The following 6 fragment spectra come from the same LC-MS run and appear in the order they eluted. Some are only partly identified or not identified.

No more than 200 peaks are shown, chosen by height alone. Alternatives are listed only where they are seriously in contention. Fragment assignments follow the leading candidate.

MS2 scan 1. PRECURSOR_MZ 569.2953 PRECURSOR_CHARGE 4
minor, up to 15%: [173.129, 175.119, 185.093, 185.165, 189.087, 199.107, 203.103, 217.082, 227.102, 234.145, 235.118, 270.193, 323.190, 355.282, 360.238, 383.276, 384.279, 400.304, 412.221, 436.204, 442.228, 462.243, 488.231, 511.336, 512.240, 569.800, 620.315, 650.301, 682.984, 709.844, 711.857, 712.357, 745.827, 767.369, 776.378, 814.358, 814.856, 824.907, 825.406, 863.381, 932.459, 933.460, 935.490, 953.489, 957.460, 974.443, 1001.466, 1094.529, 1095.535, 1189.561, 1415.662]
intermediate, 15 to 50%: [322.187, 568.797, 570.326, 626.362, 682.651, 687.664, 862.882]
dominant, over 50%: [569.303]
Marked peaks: b5+ (626.362), y12++ (711.857), b3+ (383.276), y2+ (234.145), y14++ (824.907), y12++ isotope (712.357), b4+ (511.336), y14++ isotope (825.406), y13++ (776.378), b2+ (270.193), y13-H2O++ (767.369), a3+ (355.282), b3+ isotope (384.279), y9+ (1094.529), b8-H2O+ (935.490), y4+ (436.204), y9+ isotope (1095.535)
Top hit: RLIQDPETVQHLDRHSDSK
Chance of being right: 99%
Competing matches: nothing close
Monoisotopic mass: 2273.1513 Da; Mass error: +0.4 ppm; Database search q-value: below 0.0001; Protein: Serine-protein kinase ATM (Atm, Q62388); Residues: 32-50; Residues the ladder does not order: R1-L2, T8-Q10, H11-H15, S16-D17, S18-K19

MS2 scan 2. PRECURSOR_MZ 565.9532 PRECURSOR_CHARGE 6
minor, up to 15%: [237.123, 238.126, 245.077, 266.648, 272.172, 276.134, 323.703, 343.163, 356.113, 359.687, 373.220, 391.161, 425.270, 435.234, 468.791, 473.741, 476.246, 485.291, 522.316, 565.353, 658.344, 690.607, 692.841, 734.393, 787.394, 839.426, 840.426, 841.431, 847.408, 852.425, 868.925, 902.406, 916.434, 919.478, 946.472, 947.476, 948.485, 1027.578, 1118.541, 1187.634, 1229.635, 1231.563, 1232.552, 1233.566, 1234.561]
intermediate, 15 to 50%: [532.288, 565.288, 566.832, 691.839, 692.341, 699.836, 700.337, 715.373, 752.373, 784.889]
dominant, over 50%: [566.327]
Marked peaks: b2+ (276.134), y6+ (847.408), y7+ (946.472), b3+ (391.161), y7++ (473.741), y5++ (359.687), b17-NH3++ (948.485), y7+ isotope (947.476)
Top hit: FQDELESGKRPKKPGQSFQEQVEHYRDK
Chance of being right: 60%
Competing matches: nothing close

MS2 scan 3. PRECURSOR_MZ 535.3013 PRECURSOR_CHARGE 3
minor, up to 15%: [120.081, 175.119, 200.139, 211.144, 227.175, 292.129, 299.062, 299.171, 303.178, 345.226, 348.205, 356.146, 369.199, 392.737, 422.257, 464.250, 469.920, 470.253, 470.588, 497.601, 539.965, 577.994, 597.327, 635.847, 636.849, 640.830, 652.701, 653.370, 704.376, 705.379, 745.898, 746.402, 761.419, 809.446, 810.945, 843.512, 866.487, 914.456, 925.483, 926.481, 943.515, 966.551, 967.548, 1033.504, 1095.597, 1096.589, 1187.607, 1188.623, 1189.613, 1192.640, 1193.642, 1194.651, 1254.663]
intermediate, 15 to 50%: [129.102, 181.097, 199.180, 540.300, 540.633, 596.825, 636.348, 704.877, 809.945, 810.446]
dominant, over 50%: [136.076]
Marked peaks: y10++ (596.825), y13++ (745.898), y10++ isotope (597.327), y1+ (175.119), b3+ (299.171), y13++ isotope (746.402), y11++ (653.370), y10+ (1192.640), y10+ isotope (1193.642), y3+ (369.199), y8+ (966.551), y9+ (1095.597), y8+ isotope (967.548), y10+ 2nd isotope (1194.651)
Top hit: LANLPEEVIQKGHR
Chance of being right: 90%
Competing matches: nothing close
Monoisotopic mass: 1602.8842 Da; Mass error: -1.3 ppm; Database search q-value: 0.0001; Protein: DNA mismatch repair protein Msh6 (Msh6, P54276); Residues: 1303-1316; Residues the ladder does not order: A2-N3, E7-K11, G12-H13

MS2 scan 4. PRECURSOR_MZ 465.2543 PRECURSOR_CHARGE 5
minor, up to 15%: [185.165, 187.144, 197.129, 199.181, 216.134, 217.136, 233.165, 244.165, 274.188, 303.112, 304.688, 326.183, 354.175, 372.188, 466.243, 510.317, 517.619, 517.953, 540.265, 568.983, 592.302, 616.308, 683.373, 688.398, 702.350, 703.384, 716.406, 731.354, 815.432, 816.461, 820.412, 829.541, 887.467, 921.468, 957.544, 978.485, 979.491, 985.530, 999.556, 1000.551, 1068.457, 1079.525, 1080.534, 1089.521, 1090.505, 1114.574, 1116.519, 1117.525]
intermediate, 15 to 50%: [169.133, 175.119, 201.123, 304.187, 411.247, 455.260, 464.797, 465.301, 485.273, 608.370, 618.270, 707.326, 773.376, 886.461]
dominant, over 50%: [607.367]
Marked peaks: y5+ (607.367), y5++ (304.187), y5+ isotope (608.370), b6+ (618.270), y1+ (175.119), y3+ (411.247), y5++ isotope (304.688), y4+ (510.317), b7+ (731.354), b2+ (216.134), y2+ (274.188)
Top hit: SKSAEDLLERSDTLAVPVHVR
Chance of being right: 90%
Competing matches: nothing close
Monoisotopic mass: 2321.2339 Da; Mass error: +0.5 ppm; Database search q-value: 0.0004; Protein: Protein Shroom3 (Shroom3, Q9QXN0); Residues: 1217-1237; Residues the ladder does not order: S1-K2, S3-D6, L8-V16

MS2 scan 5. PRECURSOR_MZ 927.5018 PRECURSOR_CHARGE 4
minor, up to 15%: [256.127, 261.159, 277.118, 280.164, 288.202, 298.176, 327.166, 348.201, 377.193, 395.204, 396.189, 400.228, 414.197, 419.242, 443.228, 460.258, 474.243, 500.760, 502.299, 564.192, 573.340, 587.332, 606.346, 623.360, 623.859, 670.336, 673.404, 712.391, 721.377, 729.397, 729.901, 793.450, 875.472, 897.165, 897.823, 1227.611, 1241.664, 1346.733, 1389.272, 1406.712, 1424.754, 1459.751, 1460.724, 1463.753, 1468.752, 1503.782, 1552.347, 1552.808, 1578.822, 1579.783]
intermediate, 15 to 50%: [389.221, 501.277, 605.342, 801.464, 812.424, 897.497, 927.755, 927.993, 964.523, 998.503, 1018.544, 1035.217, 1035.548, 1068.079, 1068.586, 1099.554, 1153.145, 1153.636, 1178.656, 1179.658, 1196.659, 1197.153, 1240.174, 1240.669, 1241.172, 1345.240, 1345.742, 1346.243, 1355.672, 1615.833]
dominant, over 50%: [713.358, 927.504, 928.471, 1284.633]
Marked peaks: parent++++ (927.504), y19++ isotope (1068.586), b11+ (1018.544), y25++ isotope (1345.742), y23++ isotope (1240.669), y19++ (1068.079), y23++ (1240.174), y25++ 2nd isotope (1346.243), y25++ (1345.240), y25+++ isotope (897.497), y22++ isotope (1197.153), b6+ (605.342), y22++ (1196.659), y23++ 2nd isotope (1241.172), y21++ (1153.145), parent++++ isotope (927.755), y25+++ (897.165), b6-H2O+ (587.332), y23++ 3rd isotope (1241.664), y25++ 3rd isotope (1346.733), y11++ (623.360), y11++ isotope (623.859), y13++ (729.397), y13++ isotope (729.901), y14++ (793.450), b6+ isotope (606.346), b16-H2O++ (721.377), y19+++ (712.391), HASV internal (395.204), SPL internal (298.176), b4+ (419.242), b11-H2O++ (500.760), b3+ (348.201), PSAA internal (327.166), PSAAS internal (414.197), b16+ (1459.751), SPL-H2O internal (280.164)
Top hit: LPHASVPSAASPLSSGLTSFTLKPDGTRVLPNFVSR
Chance of being right: 90%
Competing matches: nothing close
Monoisotopic mass: 3705.9842 Da; Mass error: -1.7 ppm; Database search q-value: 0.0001; Protein: Sal-like protein 4 (Sall4, Q8BX22); Residues: 295-330; Residues the ladder does not order: L1-H3, S5-V6, P7-S11, P12-L13, T18-L22, P24-D25, G26-R36
Likely co-fragmented peptide: FEDGDLTLYQSNAILR [z=2] - b2+ (277.118), y2+ (288.202), b5+ (564.192), y6+ (673.404), y7+ (801.464), y8+ (964.523), y10+ (1178.656), y14+ (1578.822)

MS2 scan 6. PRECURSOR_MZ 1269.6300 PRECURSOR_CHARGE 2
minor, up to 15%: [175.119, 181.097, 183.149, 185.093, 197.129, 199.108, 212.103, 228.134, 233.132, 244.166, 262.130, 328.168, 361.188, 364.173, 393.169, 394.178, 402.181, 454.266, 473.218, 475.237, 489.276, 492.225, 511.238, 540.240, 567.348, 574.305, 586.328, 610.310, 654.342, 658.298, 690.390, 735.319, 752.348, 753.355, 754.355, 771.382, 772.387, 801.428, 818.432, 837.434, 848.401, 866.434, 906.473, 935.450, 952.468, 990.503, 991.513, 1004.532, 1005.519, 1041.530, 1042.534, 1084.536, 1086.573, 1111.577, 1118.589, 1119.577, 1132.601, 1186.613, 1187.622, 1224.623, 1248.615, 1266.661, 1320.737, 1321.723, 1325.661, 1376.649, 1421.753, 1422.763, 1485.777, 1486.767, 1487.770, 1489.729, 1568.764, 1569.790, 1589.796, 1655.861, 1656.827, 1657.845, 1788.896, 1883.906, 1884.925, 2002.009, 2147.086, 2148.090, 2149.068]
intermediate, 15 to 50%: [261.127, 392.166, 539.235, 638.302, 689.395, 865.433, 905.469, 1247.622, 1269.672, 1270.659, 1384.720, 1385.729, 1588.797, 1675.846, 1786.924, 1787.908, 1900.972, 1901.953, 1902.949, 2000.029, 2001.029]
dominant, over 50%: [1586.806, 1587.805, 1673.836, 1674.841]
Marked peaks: y15+ (1673.836), y14+ (1586.806), y15+ isotope (1674.841), y14+ isotope (1587.805), y17+ (1900.972), b3+ (392.166), b2+ (261.127), y15+ 2nd isotope (1675.846), y14+ 2nd isotope (1588.797), b4+ (539.235), b7+ (865.433), y16+ (1786.924), y8+ (905.469), y6+ (689.395), y11+ (1247.622), b5+ (638.302), y18+ isotope (2001.029), y18+ (2000.029), a5+ (610.310), a2+ (233.132), y10+ (1118.589), y15-NH3+ (1656.827), y12+ (1376.649), y19+ isotope (2148.090), y1+ (175.119), b6+ (752.348), y19+ (2147.086), y8+ isotope (906.473), b7+ isotope (866.434), b2-CH4SO+ (197.129), a4+ (511.238), b3+ isotope (393.169), y11+ isotope (1248.615), y14-NH3+ (1569.790), b7-NH3+ (848.401), y4+ (489.276), b6-NH3+ (735.319), b7-CH4SO+ (801.428), y7+ (818.432), FVN internal (361.188), y17-NH3+ (1883.906), b8+ (952.468), y13+ (1489.729), b4-CH4SO+ (475.237), b8-NH3+ (935.450), b3-CH4SO+ (328.168), b6+ isotope (753.355), NI internal (228.134), a3+ (364.173), b5-CH4SO+ (574.305), y9+ (1004.532), b4+ isotope (540.240), y15++ (837.434), y14-H2O+ (1568.764), y14+ 3rd isotope (1589.796), y17-NH3+ isotope (1884.925), b2+ isotope (262.130), SP internal (185.093), MFVN internal (492.225)
Top hit: M[Oxidation]LMFVNISPLEENVSESLNSLR
Chance of being right: 95%
Competing matches: nothing close
Monoisotopic mass: 2537.2506 Da; Mass error: -2.0 ppm; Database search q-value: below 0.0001; Residues the ladder does not order: M1-L2, S17-L18, N19-L21

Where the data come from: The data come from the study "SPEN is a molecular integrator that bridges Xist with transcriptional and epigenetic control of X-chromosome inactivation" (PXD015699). Sample species: Mus musculus. Sample details: material: nuclear extract; extract: GFP-trap immunoprecipitate. The peptides result from digestion with trypsin. Acquisition: HCD on Q Exactive HF-X.